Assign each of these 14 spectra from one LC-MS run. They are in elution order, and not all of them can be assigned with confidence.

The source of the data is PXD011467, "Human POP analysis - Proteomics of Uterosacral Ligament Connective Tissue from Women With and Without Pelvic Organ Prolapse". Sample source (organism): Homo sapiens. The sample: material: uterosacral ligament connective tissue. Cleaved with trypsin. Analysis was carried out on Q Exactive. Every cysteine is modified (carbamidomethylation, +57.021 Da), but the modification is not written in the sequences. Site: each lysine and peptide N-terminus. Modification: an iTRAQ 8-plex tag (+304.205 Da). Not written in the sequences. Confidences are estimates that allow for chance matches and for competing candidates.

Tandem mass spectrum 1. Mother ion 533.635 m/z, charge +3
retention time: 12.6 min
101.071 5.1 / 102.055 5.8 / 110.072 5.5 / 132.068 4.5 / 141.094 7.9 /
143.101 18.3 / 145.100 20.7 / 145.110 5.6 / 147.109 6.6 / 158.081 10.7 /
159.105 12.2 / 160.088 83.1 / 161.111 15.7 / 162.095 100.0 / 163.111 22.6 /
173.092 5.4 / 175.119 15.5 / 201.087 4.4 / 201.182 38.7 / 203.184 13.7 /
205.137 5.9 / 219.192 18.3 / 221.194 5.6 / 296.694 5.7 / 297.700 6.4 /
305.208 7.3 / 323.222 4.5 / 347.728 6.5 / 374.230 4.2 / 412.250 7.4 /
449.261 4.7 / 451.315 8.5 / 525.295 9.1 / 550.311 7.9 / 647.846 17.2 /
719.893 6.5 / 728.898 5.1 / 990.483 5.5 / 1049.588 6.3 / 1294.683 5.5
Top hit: SGTPEESKR (prob. 80%)
Identified fragments:
175.119 → y1+ +R
347.728 → y3++ +SK
412.250 → y4++ +E
1049.588 → y6+ +PE
525.295 → y6++
449.261 → b2+ +SG
550.311 → b3+ +T
102.055 → imm E

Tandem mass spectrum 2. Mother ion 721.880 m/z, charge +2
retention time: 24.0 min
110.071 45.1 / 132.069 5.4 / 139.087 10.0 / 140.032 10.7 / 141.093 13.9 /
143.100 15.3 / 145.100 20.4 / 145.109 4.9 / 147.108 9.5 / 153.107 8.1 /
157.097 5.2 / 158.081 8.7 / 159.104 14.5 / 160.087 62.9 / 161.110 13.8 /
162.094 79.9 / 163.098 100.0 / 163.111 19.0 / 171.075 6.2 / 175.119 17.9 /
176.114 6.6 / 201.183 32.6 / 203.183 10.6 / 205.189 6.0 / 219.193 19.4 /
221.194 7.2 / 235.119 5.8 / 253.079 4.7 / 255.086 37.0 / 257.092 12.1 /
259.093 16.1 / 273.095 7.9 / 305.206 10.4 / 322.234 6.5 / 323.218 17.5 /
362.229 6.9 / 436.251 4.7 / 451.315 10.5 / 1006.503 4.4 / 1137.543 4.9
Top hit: unknown

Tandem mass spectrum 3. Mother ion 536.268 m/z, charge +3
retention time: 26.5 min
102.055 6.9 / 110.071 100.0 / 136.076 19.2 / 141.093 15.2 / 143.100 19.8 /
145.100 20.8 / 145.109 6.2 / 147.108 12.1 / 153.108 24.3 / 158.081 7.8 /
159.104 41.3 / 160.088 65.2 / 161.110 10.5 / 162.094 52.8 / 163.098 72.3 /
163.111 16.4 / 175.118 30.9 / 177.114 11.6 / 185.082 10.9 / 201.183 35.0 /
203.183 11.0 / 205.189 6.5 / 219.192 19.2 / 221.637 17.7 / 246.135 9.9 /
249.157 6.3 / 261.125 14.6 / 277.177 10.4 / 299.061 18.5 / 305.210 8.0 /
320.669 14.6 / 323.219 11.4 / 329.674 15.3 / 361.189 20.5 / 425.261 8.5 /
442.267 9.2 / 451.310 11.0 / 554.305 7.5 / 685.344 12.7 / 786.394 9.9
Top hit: HTN[Deamidated]YTMEHIR (prob. 90%)
Calculated monoisotopic mass: 1605.7876 Da
Matched intensity: 32%
Backbone bonds with an ion: 7 of 9
Identified fragments:
175.118 → y1+ +R
425.261 → y3+ +HI
554.305 → y4+ +E
685.344 → y5+ +M
786.394 → y6+ +T
442.267 → b1+ +H
221.637 → b1++
329.674 → b3++ +TN[Deamidated]
320.669 → b3-H2O++
102.055 → imm E
110.071 → imm H
136.076 → imm Y
305.210 → intact tag

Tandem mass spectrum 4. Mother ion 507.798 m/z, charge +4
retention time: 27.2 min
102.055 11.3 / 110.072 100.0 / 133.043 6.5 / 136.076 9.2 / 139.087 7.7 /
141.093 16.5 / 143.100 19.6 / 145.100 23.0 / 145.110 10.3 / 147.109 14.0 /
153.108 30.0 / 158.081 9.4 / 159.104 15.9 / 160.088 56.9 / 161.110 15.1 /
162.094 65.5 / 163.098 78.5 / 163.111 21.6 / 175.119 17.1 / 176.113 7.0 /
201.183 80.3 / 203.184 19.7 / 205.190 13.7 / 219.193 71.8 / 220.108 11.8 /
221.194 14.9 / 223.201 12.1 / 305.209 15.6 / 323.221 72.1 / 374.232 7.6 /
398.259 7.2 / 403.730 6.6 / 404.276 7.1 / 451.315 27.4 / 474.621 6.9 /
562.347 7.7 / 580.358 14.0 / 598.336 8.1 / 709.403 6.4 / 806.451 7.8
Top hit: EAEKELHEK at M+3 (prob. 45%)
Identified fragments:
451.315 → y1+ +K
580.358 → y2+ +E
598.336 → b5++
562.347 → y2-H2O+
102.055 → imm E
110.072 → imm H

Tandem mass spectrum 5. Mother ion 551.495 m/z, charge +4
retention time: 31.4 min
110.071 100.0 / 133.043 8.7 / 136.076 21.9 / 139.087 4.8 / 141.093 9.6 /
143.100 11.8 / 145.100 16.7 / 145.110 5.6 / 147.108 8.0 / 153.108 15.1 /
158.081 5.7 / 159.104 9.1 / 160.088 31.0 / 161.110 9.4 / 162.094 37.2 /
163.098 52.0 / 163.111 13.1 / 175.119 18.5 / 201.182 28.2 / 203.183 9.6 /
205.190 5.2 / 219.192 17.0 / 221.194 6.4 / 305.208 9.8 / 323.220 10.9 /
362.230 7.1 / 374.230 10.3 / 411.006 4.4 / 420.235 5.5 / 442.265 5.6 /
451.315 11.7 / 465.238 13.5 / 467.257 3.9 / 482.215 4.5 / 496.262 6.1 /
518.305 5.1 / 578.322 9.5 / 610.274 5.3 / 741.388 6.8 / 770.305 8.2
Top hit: CLYHTEGEHCQFCR at M+2 (prob. 90%)
Calculated monoisotopic mass: 2199.9555 Da
Matched intensity: 34%
Backbone bonds with an ion: 7 of 13
Species: Homo sapiens
Identified fragments:
175.119 → y1+ +R
482.215 → y3+ +FC
610.274 → y4+ +Q
770.305 → y5+ +C
465.238 → b1+ +C
578.322 → b2+ +L
741.388 → b3+ +Y
110.071 → imm H
133.043 → imm C(cam)
136.076 → imm Y

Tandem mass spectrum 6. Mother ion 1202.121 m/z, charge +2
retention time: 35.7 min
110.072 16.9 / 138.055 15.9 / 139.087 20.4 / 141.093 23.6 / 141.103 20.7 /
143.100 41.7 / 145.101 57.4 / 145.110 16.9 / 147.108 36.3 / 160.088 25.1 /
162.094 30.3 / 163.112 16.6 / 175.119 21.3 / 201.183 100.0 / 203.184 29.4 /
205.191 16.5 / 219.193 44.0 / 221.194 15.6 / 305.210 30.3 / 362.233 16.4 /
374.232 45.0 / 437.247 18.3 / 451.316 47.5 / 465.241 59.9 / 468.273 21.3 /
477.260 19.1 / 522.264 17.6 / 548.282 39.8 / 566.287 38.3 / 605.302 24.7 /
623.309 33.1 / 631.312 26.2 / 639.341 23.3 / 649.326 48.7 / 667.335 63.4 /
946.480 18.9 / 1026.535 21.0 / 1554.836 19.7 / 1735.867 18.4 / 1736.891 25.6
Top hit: CTTPPPSSGPTYQCLK at M+1 (prob. 70%)
Identified fragments:
451.316 → y1+ +K
465.241 → b1+ +C
566.287 → b2+ +T
667.335 → b3+ +T
548.282 → b2-H2O+
649.326 → b3-H2O+
437.247 → a1+
639.341 → a3+
305.210 → intact tag

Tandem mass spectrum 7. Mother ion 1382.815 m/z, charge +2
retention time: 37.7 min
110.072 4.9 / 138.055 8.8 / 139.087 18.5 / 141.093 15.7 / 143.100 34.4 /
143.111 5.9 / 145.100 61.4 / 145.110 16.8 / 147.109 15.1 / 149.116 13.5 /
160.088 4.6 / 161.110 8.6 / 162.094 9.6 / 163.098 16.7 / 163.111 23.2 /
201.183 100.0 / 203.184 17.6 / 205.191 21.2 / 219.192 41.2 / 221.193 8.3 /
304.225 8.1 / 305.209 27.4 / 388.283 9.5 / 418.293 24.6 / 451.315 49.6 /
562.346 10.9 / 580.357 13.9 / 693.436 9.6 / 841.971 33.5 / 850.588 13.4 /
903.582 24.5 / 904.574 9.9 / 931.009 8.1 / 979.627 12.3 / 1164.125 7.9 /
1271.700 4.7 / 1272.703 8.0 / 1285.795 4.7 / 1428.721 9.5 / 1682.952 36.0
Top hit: LKECCEKPLLEK at M+1 (prob. 99%)
Calculated monoisotopic mass: 2762.6109 Da
Matched intensity: 26%
Backbone bonds with an ion: 8 of 11
Species: Homo sapiens
Identified fragments:
451.315 → y1+ +K
580.357 → y2+ +E
693.436 → y3+ +L
903.582 → y5+ +PL
418.293 → b1+ +L
850.588 → b2+ +K
979.627 → b3+ +E
1428.721 → b6+ +CCE
931.009 → b7++ +K
562.346 → y2-H2O+
305.209 → intact tag

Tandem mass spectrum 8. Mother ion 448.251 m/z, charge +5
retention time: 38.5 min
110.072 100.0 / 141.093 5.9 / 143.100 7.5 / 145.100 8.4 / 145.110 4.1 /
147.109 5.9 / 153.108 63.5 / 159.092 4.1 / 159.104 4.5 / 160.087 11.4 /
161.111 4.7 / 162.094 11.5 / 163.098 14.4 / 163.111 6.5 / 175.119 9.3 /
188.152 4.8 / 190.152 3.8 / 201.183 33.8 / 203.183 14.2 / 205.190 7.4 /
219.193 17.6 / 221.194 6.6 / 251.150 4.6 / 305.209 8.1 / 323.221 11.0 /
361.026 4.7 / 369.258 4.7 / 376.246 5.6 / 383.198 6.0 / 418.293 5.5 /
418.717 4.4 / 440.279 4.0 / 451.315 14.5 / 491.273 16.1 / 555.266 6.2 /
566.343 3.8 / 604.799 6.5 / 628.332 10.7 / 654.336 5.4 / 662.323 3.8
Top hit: ADHHATN[Deamidated]GVVHLIDK at M+1 (prob. 90%)
Calculated monoisotopic mass: 2235.2221 Da
Matched intensity: 39%
Backbone bonds with an ion: 10 of 14
Species: Homo sapiens
Identified fragments:
451.315 → y1+ +K
566.343 → y2+ +D
376.246 → b1+ +A
491.273 → b2+ +D
628.332 → b3+ +H
383.198 → b4++ +H
418.717 → b5++ +A
555.266 → b8++ +TN[Deamidated]G
604.799 → b9++ +V
654.336 → b10++ +V
110.072 → imm H
305.209 → intact tag

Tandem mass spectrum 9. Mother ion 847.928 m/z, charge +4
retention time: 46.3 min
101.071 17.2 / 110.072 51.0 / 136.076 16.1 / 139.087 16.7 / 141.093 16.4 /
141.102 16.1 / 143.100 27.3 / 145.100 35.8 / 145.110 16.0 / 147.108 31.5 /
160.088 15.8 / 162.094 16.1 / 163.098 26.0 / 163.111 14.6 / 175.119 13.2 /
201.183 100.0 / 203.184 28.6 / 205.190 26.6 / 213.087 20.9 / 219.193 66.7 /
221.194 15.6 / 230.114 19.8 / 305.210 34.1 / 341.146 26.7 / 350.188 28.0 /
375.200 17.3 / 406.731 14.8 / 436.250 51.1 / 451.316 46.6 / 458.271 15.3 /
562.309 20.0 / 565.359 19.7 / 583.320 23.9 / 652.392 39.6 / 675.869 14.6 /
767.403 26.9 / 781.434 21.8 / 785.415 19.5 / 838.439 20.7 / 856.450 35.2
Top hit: MFTTAPDQVDKEDEDFQESNK at M+2 (prob. 90%)
Calculated monoisotopic mass: 3385.6752 Da
Matched intensity: 35%
Backbone bonds with an ion: 8 of 20
Species: Homo sapiens
Identified fragments:
451.316 → y1+ +K
565.359 → y2+ +N
652.392 → y3+ +S
781.434 → y4+ +E
436.250 → b1+ +M
583.320 → b2+ +F
785.415 → b4+ +TT
856.450 → b5+ +A
767.403 → b4-H2O+
838.439 → b5-H2O+
341.146 → internal-PDQ
101.071 → imm Q
305.210 → intact tag

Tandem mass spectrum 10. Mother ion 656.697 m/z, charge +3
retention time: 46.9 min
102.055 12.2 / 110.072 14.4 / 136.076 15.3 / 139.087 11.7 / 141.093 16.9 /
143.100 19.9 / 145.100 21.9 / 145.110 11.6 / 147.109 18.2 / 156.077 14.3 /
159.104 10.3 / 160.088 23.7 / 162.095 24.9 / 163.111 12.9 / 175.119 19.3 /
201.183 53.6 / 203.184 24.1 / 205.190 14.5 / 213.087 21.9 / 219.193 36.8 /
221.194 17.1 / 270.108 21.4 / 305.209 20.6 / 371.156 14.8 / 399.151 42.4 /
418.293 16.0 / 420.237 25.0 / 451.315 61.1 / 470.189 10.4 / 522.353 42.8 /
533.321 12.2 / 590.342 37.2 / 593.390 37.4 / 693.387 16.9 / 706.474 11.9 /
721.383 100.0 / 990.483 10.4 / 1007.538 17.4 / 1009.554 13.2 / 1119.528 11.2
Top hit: DLGMPDGEAALAAK at M+1 (prob. 99%)
Calculated monoisotopic mass: 1966.0655 Da
Matched intensity: 50%
Backbone bonds with an ion: 10 of 13
Species: Homo sapiens
Identified fragments:
451.315 → y1+ +K
522.353 → y2+ +A
593.390 → y3+ +A
706.474 → y4+ +L
420.237 → b1+ +D
533.321 → b2+ +L
590.342 → b3+ +G
721.383 → b4+ +M
990.483 → b7+ +PDG
1119.528 → b8+ +E
693.387 → a4+
270.108 → internal-PDG
399.151 → internal-PDGE
470.189 → internal-PDGEA
102.055 → imm E
305.209 → intact tag

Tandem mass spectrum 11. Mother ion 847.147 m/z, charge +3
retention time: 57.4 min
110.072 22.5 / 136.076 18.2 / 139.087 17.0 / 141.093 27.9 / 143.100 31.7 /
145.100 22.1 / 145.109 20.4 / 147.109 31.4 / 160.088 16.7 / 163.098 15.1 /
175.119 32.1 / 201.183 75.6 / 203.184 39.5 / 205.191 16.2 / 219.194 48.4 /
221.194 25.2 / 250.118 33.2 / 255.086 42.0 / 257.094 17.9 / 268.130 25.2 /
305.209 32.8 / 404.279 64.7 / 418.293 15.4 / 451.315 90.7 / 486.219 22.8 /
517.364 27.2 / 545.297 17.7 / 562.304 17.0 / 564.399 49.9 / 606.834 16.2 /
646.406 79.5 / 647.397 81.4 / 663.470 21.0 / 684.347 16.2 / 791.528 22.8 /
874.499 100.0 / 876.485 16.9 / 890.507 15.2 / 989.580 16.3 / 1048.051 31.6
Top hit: VLEPMPSTAEISTSGAVLK at M+1 (prob. 90%)
Calculated monoisotopic mass: 2537.4236 Da
Matched intensity: 38%
Backbone bonds with an ion: 8 of 18
Species: Homo sapiens
Identified fragments:
451.315 → y1+ +K
564.399 → y2+ +L
663.470 → y3+ +V
791.528 → y5+ +GA
404.279 → b1+ +V
517.364 → b2+ +L
646.406 → b3+ +E
874.499 → b5+ +PM
486.219 → internal-PSTAE
305.209 → intact tag

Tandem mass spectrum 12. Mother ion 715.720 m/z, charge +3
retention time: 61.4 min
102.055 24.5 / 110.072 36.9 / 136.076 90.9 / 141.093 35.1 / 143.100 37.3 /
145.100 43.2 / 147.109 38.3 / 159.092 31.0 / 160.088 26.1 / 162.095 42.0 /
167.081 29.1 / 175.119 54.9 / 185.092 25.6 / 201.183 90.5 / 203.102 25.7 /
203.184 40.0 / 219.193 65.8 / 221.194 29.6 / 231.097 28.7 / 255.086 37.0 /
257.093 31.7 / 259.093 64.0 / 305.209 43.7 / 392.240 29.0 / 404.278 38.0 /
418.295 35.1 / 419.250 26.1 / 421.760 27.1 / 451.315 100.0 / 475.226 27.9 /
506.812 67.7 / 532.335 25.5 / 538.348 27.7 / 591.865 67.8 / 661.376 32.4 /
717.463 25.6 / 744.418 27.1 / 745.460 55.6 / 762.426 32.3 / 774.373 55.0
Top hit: RGGAVPIGIGIGNADITEM (prob. 60%)
Identified fragments:
745.460 → b5+
421.760 → b6++ +P
506.812 → b8++ +IG
591.865 → b10++ +IG
475.226 → y4-H2O+
717.463 → a5+
102.055 → imm E

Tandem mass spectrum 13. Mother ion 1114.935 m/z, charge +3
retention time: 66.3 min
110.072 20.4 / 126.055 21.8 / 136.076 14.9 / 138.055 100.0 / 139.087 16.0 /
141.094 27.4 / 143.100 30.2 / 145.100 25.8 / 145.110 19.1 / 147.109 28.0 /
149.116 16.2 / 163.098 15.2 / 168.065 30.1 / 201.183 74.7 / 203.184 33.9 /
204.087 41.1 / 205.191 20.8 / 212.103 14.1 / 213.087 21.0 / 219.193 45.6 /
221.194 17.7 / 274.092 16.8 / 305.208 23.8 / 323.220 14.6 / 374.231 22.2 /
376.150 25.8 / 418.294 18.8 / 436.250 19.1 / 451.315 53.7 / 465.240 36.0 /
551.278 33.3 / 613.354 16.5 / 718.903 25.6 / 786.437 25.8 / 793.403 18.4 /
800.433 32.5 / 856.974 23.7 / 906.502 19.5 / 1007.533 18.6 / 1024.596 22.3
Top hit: MDLEKPNYIVPDYMPVVYDK at M+1 (prob. 99%)
Calculated monoisotopic mass: 3340.7855 Da
Matched intensity: 28%
Backbone bonds with an ion: 10 of 19
Species: Homo sapiens
Identified fragments:
451.315 → y1+ +K
1024.596 → y6+
436.250 → b1+ +M
551.278 → b2+ +D
793.403 → b4+ +LE
613.354 → b5++ +K
718.903 → b7++ +PN
800.433 → b8++ +Y
856.974 → b9++ +I
906.502 → b10++ +V
376.150 → internal-PDY
136.076 → imm Y

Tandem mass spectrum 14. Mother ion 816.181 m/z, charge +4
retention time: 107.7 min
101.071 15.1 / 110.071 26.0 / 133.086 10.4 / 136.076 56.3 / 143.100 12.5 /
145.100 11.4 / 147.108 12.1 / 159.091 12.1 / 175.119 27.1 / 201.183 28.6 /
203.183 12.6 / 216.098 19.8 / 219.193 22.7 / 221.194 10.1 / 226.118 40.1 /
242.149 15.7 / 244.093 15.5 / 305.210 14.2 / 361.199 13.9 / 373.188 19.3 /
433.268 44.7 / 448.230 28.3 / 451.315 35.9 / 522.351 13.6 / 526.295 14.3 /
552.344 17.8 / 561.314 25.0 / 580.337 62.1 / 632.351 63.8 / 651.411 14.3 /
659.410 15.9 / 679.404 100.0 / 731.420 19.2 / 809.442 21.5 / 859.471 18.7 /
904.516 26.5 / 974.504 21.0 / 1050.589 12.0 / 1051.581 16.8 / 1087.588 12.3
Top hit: QFVPQFISQLQNEFYLDQVALSWR at M+1 (prob. 90%)
Calculated monoisotopic mass: 3259.6973 Da
Matched intensity: 73%
Backbone bonds with an ion: 14 of 23
Species: Homo sapiens
Identified fragments:
175.119 → y1+ +R
361.199 → y2+ +W
448.230 → y3+ +S
561.314 → y4+ +L
632.351 → y5+ +A
731.420 → y6+ +V
859.471 → y7+ +Q
974.504 → y8+ +D
1087.588 → y9+ +L
433.268 → b1+ +Q
580.337 → b2+ +F
679.404 → b3+ +V
904.516 → b5+ +PQ
1051.581 → b6+ +F
552.344 → a2+
651.411 → a3+
216.098 → internal-SQ
226.118 → internal-PQ
242.149 → internal-QL
244.093 → internal-NE
373.188 → internal-PQF
101.071 → imm Q
136.076 → imm Y
159.091 → imm W
305.210 → intact tag